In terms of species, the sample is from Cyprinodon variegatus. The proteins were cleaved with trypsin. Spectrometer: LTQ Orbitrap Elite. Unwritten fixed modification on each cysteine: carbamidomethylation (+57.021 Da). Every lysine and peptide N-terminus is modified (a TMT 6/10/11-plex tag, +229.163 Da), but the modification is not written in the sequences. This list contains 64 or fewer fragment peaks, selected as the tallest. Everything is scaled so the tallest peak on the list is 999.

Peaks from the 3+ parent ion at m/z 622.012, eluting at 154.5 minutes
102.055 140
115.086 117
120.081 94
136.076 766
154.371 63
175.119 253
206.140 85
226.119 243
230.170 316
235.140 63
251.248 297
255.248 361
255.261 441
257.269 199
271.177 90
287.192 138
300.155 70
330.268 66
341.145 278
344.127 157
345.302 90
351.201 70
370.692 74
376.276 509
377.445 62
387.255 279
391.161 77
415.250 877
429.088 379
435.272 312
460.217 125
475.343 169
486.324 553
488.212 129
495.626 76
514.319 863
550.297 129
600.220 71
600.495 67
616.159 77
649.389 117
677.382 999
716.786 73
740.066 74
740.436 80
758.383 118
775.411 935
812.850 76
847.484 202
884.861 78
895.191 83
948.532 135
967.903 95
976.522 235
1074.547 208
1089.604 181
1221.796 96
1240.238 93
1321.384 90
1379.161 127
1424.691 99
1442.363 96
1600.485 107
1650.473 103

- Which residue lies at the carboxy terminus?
  Arginine (R)

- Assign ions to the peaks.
  175.119 -> y1 +R | 435.272 -> y3 +FL | 550.297 -> y4 +D | 775.411 -> y6 +PQ | 1074.547 -> y9 +GEL | 287.192 -> b1 +G | 415.250 -> b2 +Q | 514.319 -> b3 +V | 677.382 -> b4 +Y | 847.484 -> b6 +IG | 976.522 -> b7 +E | 1089.604 -> b8 +L | 271.177 -> y2-NH3 | 758.383 -> y6-NH3 | 387.255 -> a2 | 486.324 -> a3 | 649.389 -> a4 | 948.532 -> a7 | 226.119 -> internal PQ | 300.155 -> internal IGE | 341.145 -> internal PQD | 391.161 -> internal QDF | 488.212 -> internal PQDF | 102.055 -> immonium E | 120.081 -> immonium F | 136.076 -> immonium Y | 230.170 -> cleaved tag

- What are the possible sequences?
  GQVYIGELPQDFLR
Match confidence: 99%

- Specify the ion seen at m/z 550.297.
  The peak at m/z 550.297 is the ion y4, which here means the last 4 residues (DFLR), charge 1+.

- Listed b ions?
  b1, b2, b3, b4, b6, b7 and b8.